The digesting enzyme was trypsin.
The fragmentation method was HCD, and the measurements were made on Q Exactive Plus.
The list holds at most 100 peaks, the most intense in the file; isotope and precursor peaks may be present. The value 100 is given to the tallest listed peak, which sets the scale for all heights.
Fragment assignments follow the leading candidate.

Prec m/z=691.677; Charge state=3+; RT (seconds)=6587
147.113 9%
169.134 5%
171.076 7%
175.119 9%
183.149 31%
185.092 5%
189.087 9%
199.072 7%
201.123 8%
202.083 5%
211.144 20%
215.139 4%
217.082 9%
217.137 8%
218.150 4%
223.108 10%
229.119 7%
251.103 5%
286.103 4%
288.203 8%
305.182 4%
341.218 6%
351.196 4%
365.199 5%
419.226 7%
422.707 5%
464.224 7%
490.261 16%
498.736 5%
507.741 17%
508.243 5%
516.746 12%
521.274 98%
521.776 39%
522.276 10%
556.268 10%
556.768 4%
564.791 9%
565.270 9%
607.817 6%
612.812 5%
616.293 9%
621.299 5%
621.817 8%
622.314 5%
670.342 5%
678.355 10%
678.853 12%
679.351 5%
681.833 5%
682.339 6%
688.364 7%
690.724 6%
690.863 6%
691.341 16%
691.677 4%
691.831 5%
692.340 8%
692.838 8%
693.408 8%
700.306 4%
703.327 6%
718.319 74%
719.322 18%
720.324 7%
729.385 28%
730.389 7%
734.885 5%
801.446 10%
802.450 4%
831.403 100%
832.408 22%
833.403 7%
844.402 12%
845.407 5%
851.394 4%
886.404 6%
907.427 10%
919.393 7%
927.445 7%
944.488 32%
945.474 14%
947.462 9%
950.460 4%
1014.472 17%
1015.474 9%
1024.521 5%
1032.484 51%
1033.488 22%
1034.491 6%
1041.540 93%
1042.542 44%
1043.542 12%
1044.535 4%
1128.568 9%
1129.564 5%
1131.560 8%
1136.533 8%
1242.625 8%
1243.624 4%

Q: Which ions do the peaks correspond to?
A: 147.113 y1; 218.150 y2; 305.182 y3; 419.226 y4; 490.261 y5; 718.319 y6; 831.403 y7; 944.488 y8; 1041.540 y9; 521.274 y9^2+; 1128.568 y10; 564.791 y10^2+; 616.293 b5; 729.385 b6; 844.402 b7; 422.707 b7^2+; 1032.484 b9; 516.746 b9^2+; 565.270 b10^2+; 1242.625 b11; 621.817 b11^2+; 678.355 b12^2+; 201.123 y2-17; 700.306 y6-18; 1024.521 y9-17; 927.445 b8-18; 464.224 b8-18^2+; 1014.472 b9-18; 507.741 b9-18^2+; 556.268 b10-18^2+; 612.812 b11-18^2+; 691.677 precursor^3+; 171.076 internal-TS-18; 183.149 internal-PL-28; 185.092 internal-SP; 189.087 internal-TS; 199.072 internal-DT-18; 202.083 internal-NS; 211.144 internal-PL; 217.082 internal-DT; 229.119 internal-DI; 508.243 b9-18^2+ iso1; 521.776 y9^2+ iso1; 522.276 y9^2+ iso2; 556.768 b10-18^2+ iso1; 622.314 b11^2+ iso1; 678.853 b12^2+ iso1; 679.351 b12^2+ iso2; 719.322 y6 iso1; 720.324 y6 iso2; 730.389 b6 iso1; 832.408 y7 iso1; 845.407 b7 iso1; 1015.474 b9-18 iso1; 1033.488 b9 iso1; 1034.491 b9 iso2; 1042.542 y9 iso1; 1043.542 y9 iso2; 1129.564 y10 iso1; 1243.624 b11 iso1

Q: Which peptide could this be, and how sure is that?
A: KKDEDIDTSPLLC(+125.05)ANSAK (confidence 99%)

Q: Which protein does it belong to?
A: Protein mini spindles (msps, Q9VEZ3), residues 1137 to 1154 (not unique: other genes encoding it, 1).

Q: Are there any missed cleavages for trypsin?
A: The missed-cleavage count is 2, with no cut after K1 and K2.

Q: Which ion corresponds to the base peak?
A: What appears at m/z 831.403 is y7, namely the last 7 residues (LCANSAK), charge 1+.

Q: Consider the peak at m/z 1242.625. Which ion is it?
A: m/z 1242.625: b11, the first 11 residues (KKDEDIDTSPL), charge 1+.